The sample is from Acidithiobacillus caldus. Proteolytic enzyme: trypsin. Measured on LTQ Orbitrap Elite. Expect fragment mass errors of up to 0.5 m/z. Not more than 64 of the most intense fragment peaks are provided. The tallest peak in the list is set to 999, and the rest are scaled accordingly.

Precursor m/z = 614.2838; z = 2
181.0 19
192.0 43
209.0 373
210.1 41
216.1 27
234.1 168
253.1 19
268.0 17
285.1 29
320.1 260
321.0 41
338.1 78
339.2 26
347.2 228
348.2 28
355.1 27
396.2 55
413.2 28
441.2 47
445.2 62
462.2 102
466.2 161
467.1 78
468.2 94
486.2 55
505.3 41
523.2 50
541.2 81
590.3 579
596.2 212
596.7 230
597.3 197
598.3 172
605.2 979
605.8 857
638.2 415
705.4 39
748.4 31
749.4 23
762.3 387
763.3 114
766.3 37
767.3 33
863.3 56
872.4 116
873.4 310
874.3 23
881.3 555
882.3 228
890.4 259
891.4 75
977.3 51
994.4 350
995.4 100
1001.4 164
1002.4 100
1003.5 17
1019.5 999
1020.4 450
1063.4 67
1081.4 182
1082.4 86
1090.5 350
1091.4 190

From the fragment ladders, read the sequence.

Neutral precursor mass: 1226.553 Da, from m/z 614.2838 at charge 2+.

y ions, from the C-terminus, starting at water plus a proton (19.018):
y2 234.1: +215.1 = tentatively K/Q + S, or N + T, order unknown
y3 347.2: +113.1 = L/I
y4 462.2: +115.0 = D
y5 590.3: +128.1 = K/Q
y6 705.4: +115.1 = D
y7 762.3: +56.9 = G
y8 890.4: +128.1 = K/Q
y9 1019.5: +129.1 = E
y10 1090.5: +71.0 = A
From the final y ion to the full peptide (MH+): 137.1 = H

With a proton (1.007) as the starting point, the b ladder from the N-terminus reads:
b2 209.0: +208.0 = tentatively A + H, order unknown
b3 338.1: +129.1 = E
b4 466.2: +128.1 = K/Q
b5 523.2: +57.0 = G
b6 638.2: +115.0 = D
b7 766.3: +128.1 = K/Q
b8 881.3: +115.0 = D
b9 994.4: +113.1 = L/I
b10 1081.4: +87.0 = S
Beyond the last b ion, up to the whole peptide (MH+, less water): 128.1 = K/Q

The sequence assigned to this spectrum is HAEQGDQDLSK, and its computed mass is 1226.553 Da. The ladders do not distinguish L from I or K from Q.

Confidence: almost certain, 99%
Explained peaks: y9 at 1019.5, precursor-H2O²⁺ at 605.2, y5 at 590.3, b8 at 881.3, y9 M+1 at 1020.4, b6 at 638.2, y7 at 762.3, b2 at 209.0, b9 at 994.4, y10 at 1090.5, y8-NH3 at 873.4, b3-H2O at 320.1, y8 at 890.4, y3 at 347.2, b8 M+1 at 882.3, y10 M+1 at 1091.4, b10 at 1081.4, y2 at 234.1, y9-H2O at 1001.4, b4 at 466.2, y8-H2O at 872.4, y7 M+1 at 763.3, y4 at 462.2, b9 M+1 at 995.4, b10 M+1 at 1082.4, b10²⁺ at 541.2, b3 at 338.1, y8 M+1 at 891.4, b10-H2O at 1063.4, y4-NH3 at 445.2, b8-H2O at 863.3, b9-NH3 at 977.3, b5 at 523.2, b5-H2O at 505.3, y6 at 705.4, b7 at 766.3, b7-H2O at 748.4, y2-H2O at 216.1, y8-NH3 M+1 at 874.3, a2 at 181.0